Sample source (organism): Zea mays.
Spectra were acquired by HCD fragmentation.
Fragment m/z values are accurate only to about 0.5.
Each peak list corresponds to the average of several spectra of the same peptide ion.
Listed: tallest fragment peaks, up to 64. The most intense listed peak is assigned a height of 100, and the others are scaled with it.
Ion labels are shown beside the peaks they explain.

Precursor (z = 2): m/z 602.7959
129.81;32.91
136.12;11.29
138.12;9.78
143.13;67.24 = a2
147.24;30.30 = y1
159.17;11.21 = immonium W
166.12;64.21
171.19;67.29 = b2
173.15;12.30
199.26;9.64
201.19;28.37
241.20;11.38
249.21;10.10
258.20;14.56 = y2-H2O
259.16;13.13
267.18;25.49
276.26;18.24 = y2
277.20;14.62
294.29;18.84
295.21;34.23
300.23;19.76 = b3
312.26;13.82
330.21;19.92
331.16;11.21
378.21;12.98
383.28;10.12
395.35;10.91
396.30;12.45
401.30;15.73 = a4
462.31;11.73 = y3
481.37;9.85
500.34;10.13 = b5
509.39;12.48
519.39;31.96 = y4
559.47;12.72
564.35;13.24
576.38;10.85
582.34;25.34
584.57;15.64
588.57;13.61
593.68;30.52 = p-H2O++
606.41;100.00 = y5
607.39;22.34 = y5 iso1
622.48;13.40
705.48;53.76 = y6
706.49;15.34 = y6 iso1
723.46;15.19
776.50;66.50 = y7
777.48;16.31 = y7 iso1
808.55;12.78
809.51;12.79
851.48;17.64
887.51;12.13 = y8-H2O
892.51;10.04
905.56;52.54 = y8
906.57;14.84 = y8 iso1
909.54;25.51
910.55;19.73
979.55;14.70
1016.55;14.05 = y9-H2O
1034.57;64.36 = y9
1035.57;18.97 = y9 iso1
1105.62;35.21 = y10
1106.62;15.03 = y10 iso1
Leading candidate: VAEEAVSGWEK (0.99)
Chemical formula: C53H81N13O19
Calculated mass: 1203.5772 Da
Cleavages seen: 10 of 10